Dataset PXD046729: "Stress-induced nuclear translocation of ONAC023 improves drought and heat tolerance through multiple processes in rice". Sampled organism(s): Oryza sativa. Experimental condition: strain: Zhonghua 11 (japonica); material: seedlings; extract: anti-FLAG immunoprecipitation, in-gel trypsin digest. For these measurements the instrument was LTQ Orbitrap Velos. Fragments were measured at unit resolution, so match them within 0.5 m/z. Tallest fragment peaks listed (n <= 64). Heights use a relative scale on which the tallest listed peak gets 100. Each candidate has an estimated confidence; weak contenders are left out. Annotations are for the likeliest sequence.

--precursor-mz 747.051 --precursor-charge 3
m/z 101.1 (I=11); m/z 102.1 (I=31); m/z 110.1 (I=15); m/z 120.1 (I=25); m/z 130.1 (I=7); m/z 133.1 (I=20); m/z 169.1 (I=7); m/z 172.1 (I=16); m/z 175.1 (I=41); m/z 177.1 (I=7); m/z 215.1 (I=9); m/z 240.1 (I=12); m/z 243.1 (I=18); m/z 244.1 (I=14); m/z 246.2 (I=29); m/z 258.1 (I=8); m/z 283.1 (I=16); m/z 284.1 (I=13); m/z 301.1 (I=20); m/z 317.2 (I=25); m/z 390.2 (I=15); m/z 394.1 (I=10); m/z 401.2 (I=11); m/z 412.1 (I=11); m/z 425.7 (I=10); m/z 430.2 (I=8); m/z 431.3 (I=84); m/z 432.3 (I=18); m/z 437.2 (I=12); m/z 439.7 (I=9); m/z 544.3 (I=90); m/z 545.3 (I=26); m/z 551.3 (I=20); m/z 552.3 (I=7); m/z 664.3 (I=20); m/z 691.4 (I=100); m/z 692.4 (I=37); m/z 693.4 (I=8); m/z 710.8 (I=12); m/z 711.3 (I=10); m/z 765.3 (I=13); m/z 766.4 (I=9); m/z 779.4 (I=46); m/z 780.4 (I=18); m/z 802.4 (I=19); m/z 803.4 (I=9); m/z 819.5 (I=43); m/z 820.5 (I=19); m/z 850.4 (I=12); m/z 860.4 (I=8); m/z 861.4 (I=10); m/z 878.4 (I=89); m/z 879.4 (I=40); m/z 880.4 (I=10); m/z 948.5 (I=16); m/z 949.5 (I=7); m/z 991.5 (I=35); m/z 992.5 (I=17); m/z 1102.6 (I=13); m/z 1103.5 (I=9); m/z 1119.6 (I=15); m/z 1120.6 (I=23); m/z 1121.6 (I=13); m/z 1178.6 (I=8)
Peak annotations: -
Matches: no reliable match
Precursor neutral mass: 2238.131 Da